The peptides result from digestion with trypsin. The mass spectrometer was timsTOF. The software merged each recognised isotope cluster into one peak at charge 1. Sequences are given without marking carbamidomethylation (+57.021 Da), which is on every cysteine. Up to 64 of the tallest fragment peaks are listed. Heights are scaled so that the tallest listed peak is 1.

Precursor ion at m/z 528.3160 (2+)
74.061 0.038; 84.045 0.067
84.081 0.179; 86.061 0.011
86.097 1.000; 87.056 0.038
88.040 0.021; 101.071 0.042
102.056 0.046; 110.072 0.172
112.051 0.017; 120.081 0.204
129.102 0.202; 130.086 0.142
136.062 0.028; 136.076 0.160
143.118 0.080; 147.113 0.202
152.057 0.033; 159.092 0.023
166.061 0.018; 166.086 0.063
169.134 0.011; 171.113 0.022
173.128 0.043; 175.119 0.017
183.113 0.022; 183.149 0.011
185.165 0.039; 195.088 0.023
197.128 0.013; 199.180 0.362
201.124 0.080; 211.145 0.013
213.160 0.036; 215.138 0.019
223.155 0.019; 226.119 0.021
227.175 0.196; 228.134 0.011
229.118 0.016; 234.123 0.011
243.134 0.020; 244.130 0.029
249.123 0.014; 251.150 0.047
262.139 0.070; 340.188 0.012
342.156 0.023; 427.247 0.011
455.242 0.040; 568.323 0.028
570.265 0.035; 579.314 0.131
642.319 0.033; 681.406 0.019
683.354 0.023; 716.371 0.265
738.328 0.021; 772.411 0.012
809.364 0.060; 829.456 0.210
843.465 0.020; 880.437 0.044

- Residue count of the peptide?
  It contains 9 residues.

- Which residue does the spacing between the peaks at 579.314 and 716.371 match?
  The interval measures 137.057 and matches histidine (H), residue mass 137.059.

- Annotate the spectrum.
  y1 147.11; y2 262.14; y5 579.31; y6 716.37; y7 829.46; b2 227.18; b6 681.41; y1-H2O 129.10; y1-NH3 130.09; y2-H2O 244.13; a2 199.18; int HG 195.09; int ID-CO 201.12; int IH-CO 223.16; int ID 229.12; int IH 251.15; int HGF 342.16; int IHGF 455.24; K-NH3 immonium 84.08; L/I immonium 86.10; D immonium 88.04; H immonium 110.07; F immonium 120.08

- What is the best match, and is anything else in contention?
  IIIHGFIDK, probability 0.99

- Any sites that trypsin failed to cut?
  Zero missed sites.

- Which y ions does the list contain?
  y1, y2, y5, y6 and y7.

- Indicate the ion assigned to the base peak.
  Ion: L/I immonium. m/z: 86.097. Corresponds to the immonium ion of leucine or isoleucine.